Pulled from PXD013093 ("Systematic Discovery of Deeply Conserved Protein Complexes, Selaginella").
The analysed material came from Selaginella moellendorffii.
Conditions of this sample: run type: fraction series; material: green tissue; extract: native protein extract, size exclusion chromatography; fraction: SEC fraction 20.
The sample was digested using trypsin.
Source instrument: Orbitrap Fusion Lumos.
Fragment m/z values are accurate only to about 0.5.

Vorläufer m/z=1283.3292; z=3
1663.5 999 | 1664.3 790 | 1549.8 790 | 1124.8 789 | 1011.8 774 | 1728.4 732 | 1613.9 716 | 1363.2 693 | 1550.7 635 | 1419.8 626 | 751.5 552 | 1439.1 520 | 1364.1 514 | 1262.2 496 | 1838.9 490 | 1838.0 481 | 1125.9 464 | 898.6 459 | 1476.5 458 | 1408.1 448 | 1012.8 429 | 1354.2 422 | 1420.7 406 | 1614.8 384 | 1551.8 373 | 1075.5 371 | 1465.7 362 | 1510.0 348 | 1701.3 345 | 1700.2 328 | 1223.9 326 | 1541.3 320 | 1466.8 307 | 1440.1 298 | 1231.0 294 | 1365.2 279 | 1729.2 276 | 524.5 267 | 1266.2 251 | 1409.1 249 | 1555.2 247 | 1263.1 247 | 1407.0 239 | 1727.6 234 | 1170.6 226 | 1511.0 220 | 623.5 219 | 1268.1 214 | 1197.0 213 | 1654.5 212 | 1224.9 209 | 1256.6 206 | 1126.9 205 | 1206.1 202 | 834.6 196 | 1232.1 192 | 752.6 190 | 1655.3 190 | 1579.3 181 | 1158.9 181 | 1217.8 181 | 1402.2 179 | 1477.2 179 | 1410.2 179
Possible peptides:
1) EGGLDYLGNPSLVHAQSILAIW[Trp->Kynurenin]ASQVILM[Oxidation]GAVEGYR 30%
Measured neutral mass: 3846.966 Da
Annotation:
1663.5 999 = none | 1664.3 790 = none | 1549.8 790 = none | 1124.8 789 = y10 | 1011.8 774 = y9 | 1728.4 732 = none | 1613.9 716 = none | 1363.2 693 = none | 1550.7 635 = none | 1419.8 626 = none | 751.5 552 = y7 | 1439.1 520 = y13 | 1364.1 514 = none | 1262.2 496 = none | 1838.9 490 = none | 1838.0 481 = none | 1125.9 464 = y10+i | 898.6 459 = y8 | 1476.5 458 = none | 1408.1 448 = none | 1012.8 429 = y9+i | 1354.2 422 = none | 1420.7 406 = none | 1614.8 384 = none | 1551.8 373 = none | 1075.5 371 = b21^2 | 1465.7 362 = y27^2 | 1510.0 348 = y14 | 1701.3 345 = y15+i | 1700.2 328 = y15 | 1223.9 326 = y11 | 1541.3 320 = none | 1466.8 307 = none | 1440.1 298 = y13+i | 1231.0 294 = none | 1365.2 279 = none | 1729.2 276 = none | 524.5 267 = y4 | 1266.2 251 = none | 1409.1 249 = none | 1555.2 247 = none | 1263.1 247 = none | 1407.0 239 = none | 1727.6 234 = b33^2 | 1170.6 226 = none | 1511.0 220 = y14+i | 623.5 219 = y5 | 1268.1 214 = none | 1197.0 213 = b23-H2O^2 | 1654.5 212 = none | 1224.9 209 = y11+i | 1256.6 206 = none | 1126.9 205 = none | 1206.1 202 = b23^2 | 834.6 196 = none | 1232.1 192 = none | 752.6 190 = y7+i | 1655.3 190 = none | 1579.3 181 = none | 1158.9 181 = none | 1217.8 181 = none | 1402.2 179 = none | 1477.2 179 = none | 1410.2 179 = none